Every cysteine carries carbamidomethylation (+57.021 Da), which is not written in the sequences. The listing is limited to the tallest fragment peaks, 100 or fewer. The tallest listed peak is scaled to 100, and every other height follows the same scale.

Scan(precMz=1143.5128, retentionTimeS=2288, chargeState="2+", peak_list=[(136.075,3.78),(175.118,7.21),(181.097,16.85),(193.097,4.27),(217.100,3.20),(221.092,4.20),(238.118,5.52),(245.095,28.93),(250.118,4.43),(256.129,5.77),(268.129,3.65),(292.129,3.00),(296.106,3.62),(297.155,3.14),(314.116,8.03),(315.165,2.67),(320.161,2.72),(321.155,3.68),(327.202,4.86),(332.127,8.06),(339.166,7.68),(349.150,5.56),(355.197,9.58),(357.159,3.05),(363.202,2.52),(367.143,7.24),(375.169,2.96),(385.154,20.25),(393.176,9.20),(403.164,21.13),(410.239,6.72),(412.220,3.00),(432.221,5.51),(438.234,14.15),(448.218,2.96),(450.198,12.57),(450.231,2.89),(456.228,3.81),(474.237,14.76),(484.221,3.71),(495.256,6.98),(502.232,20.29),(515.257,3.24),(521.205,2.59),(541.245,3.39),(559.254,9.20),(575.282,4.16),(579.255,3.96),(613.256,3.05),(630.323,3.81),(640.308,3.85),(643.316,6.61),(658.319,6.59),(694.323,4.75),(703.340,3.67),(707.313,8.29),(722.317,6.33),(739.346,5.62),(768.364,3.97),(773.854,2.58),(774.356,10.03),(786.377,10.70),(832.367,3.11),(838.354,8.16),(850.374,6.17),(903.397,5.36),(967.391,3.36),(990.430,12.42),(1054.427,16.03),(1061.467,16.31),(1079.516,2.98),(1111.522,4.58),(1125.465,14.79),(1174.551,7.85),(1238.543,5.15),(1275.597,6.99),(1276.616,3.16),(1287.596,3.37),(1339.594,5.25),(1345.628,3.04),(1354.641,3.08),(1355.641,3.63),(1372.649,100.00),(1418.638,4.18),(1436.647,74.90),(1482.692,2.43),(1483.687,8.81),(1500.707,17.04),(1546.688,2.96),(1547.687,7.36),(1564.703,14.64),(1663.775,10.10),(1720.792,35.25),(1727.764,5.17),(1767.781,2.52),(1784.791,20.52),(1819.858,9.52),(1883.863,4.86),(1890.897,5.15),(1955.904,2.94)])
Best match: M(+15.99)PSAVGYQPTLASEMGAM(+15.99)QER
Probability: 0.99
Alternative assignments: none found
Mass error: -0.7 ppm
Intensity explained: 85%
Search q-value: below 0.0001
Taxon: Prevotella intermedia
Measured neutral mass: 2285.011 Da
Residues the ladder does not order: M1-P2, G16-A17, Q19-E20
Peak labels: 136.08 -> Imm-Y; 175.12 -> y1; 181.10 -> b2-CH4SO; 193.10 -> int(GY-CO); 217.10 -> a2; 221.09 -> int(GY); 238.12 -> int(PSA-H2O); 245.10 -> b2; 256.13 -> int(PSA); 268.13 -> b3-CH4SO; 292.13 -> int(YQ); 314.12 -> b3-H2O; 315.17 -> int(SAVG); 320.16 -> int(VGY); 332.13 -> b3; 339.17 -> b4-CH4SO; 349.15 -> int(GYQ); 355.20 -> int(PSAV); 375.17 -> a4; 385.15 -> b4-H2O; 403.16 -> b4; 412.22 -> int(PSAVG); 432.22 -> y3; 438.23 -> b5-CH4SO; 448.22 -> int(VGYQ); 474.24 -> a5; 484.22 -> b5-H2O; 495.26 -> b6-CH4SO; 502.23 -> b5; 515.26 -> y4-CH4SO; 541.25 -> b6-H2O; 559.25 -> b6; 575.28 -> int(PSAVGY); 579.26 -> y4; 643.32 -> y6-CH4SO; 658.32 -> b7-CH4SO; 694.32 -> a7; 707.31 -> y6; 722.32 -> b7; 773.85 -> y14-H2O 2+; 774.36 -> y7-CH4SO; 786.38 -> b8-CH4SO; 832.37 -> b8-H2O; 838.35 -> y7; 850.37 -> b8; 903.40 -> y8-CH4SO; 967.39 -> y8; 990.43 -> y9-CH4SO; 1054.43 -> y9; 1061.47 -> y10-CH4SO; 1125.47 -> y10; 1174.55 -> y11-CH4SO; 1238.54 -> y11; 1275.60 -> y12-CH4SO; 1339.59 -> y12; 1372.65 -> y13-CH4SO; 1418.64 -> y13-H2O; 1436.65 -> y13; 1500.71 -> y14-CH4SO; 1546.69 -> y14-H2O; 1547.69 -> y14-NH3; 1564.70 -> y14; 1663.78 -> y15-CH4SO; 1720.79 -> y16-CH4SO; 1727.76 -> y15; 1784.79 -> y16; 1819.86 -> y17-CH4SO; 1883.86 -> y17; 1890.90 -> y18-CH4SO

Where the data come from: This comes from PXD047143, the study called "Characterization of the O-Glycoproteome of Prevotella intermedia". The sample is from Prevotella intermedia ATCC 25611 = DSM 20706. Recorded for this sample: strain: ATCC 25611. For digestion, trypsin was used. The experiment used Orbitrap Fusion Lumos as its mass spectrometer.